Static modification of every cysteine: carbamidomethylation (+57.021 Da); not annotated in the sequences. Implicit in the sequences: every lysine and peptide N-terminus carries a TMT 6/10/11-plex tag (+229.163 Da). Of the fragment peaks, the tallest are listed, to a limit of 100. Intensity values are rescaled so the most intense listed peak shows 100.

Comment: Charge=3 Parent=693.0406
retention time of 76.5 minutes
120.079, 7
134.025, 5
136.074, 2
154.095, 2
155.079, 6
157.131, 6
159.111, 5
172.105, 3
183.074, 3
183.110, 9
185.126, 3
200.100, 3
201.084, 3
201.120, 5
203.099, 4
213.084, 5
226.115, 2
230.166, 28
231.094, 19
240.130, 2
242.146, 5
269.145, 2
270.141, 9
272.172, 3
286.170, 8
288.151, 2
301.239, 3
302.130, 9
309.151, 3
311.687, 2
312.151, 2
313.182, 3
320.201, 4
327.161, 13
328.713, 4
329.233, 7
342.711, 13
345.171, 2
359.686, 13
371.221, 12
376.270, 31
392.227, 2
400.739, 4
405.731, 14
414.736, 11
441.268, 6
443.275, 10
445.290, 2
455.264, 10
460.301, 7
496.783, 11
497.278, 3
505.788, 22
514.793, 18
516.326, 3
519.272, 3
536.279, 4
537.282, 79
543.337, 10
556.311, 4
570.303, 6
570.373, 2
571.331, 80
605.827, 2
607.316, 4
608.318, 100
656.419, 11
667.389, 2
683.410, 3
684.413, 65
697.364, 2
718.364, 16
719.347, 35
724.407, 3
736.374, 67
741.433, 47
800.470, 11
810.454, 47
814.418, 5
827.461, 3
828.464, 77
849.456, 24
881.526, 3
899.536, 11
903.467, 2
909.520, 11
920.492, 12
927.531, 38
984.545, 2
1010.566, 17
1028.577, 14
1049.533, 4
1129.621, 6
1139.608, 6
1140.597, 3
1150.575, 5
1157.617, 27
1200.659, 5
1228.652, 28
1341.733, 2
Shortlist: not identified

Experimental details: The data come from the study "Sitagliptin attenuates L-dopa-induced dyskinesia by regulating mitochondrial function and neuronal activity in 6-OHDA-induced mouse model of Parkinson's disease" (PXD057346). The sample was taken from Mus musculus. Sample details: run type: fraction series; material: striatum; mixed conditions: vehicle + L-dopa and sitagliptin + L-dopa; fraction: fraction 01. For digestion, trypsin was used. Measured on Orbitrap Exploris 240 (HCD).